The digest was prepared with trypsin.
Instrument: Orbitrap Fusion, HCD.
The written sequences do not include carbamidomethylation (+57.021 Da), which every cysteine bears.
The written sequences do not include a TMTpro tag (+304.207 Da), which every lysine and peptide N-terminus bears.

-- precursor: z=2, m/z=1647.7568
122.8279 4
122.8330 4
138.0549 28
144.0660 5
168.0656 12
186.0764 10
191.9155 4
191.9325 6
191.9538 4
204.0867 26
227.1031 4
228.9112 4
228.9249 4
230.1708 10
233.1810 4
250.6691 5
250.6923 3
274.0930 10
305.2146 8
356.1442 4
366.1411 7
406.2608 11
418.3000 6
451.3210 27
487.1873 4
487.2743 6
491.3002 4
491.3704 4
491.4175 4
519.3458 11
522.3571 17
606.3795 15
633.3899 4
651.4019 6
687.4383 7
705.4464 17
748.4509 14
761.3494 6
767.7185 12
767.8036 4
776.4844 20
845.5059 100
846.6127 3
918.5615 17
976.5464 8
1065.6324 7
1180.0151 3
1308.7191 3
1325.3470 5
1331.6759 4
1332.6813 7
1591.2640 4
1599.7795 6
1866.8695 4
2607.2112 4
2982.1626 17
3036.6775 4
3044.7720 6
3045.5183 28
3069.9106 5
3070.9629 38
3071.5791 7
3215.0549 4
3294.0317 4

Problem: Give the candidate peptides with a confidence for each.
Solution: TLSVAAAFNEDEDS(ph)EPEEMPPEAK [99%]

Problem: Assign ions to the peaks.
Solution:
m/z 227.1031: int. EP
m/z 305.2146: whole tag
m/z 356.1442: int. EPE
m/z 406.2608: b1
m/z 451.3210: y1
m/z 487.1873: int. PEEM
m/z 519.3458: b2
m/z 522.3571: y2
m/z 606.3795: b3
m/z 633.3899: y3-H2O
m/z 651.4019: y3
m/z 687.4383: b4-H2O
m/z 705.4464: b4
m/z 748.4509: y4
m/z 776.4844: b5
m/z 845.5059: y5
m/z 918.5615: b7
m/z 976.5464: y6
m/z 1065.6324: b8
m/z 1308.7191: b10
m/z 1331.6759: y9

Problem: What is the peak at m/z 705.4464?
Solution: The ion at m/z 705.4464 is b4, corresponding to the first 4 residues (TLSV), charge 1+.

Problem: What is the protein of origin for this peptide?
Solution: PEST proteolytic signal-containing nuclear protein (Pcnp, Q6P8I4), residues 106 to 129.

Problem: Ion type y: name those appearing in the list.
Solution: y1, y2, y3, y4, y5, y6 and y9.

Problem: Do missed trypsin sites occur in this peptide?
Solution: There are none.